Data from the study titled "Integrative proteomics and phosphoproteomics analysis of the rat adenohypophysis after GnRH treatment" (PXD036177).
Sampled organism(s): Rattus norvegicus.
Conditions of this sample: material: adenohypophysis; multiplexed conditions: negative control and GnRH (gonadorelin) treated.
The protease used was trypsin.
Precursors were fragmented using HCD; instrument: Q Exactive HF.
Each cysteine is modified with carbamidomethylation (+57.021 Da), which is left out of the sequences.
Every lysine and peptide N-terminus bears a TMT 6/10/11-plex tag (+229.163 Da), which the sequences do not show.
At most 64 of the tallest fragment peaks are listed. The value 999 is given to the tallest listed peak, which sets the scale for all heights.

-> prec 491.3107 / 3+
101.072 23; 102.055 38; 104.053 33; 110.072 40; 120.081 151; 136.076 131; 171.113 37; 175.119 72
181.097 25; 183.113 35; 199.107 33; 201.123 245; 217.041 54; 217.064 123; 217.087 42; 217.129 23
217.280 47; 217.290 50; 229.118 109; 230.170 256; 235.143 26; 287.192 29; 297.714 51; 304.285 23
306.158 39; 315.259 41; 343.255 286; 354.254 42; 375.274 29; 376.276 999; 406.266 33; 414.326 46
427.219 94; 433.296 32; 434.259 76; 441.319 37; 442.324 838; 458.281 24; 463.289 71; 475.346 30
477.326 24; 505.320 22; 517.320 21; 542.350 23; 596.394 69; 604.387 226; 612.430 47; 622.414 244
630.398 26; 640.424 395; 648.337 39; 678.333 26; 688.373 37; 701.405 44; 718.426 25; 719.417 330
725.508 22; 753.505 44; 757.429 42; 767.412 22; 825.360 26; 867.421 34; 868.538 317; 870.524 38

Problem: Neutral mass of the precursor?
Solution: Taking the proton mass 1.00728 off the m/z and then multiplying by 3 gives 1470.910 Da.

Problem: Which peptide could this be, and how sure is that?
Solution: LVPTLDLDK [99%]

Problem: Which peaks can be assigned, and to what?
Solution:
376.276: y1
604.387: y3
719.417: y4
343.255: b1
442.324: b2
640.424: b4
753.505: b5
868.538: b6
701.405: y4-18
622.414: b4-18
315.259: a1
414.326: a2
612.430: a4
171.113: int. PT-28
181.097: int. PT-18
199.107: int. PT
201.123: int. LD-28
229.118: int. LD
427.219: int. PTLD
230.170: cleaved tag

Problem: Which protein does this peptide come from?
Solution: Ubiquitin-like modifier-activating enzyme ATG7 (Atg7, Q641Y5), residues 340 to 348.